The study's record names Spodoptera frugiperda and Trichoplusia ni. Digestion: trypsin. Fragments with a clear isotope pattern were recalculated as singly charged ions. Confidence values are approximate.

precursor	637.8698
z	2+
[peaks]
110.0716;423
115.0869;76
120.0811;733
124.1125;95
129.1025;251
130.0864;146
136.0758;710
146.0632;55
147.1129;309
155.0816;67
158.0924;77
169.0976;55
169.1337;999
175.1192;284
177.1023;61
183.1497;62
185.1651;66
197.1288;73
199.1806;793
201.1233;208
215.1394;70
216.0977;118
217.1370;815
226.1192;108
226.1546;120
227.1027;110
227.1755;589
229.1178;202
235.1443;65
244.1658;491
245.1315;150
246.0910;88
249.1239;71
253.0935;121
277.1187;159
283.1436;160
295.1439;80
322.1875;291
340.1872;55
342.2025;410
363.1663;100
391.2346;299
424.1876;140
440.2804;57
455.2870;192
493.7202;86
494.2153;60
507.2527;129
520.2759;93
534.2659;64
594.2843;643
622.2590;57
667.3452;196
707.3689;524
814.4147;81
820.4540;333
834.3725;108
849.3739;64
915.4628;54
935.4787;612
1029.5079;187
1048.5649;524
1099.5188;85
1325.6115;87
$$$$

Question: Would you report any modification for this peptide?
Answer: No, nothing to report.

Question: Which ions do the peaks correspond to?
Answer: 175.1192 [y(1)+], 507.2527 [y(5)+], 594.2843 [y(6)+], 707.3689 [y(7)+], 820.4540 [y(8)+], 935.4787 [y(9)+], 1048.5649 [y(10)+], 227.1755 [b(2)+], 455.2870 [b(4)+], 158.0924 [y(1)-NH3+], 199.1806 [a(2)+], 342.2025 [internal LID]

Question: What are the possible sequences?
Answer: LLIDLISSTSGR, 0.99

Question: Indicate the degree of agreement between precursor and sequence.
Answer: The deviation from the calculated m/z of 637.8694 is +0.7 ppm.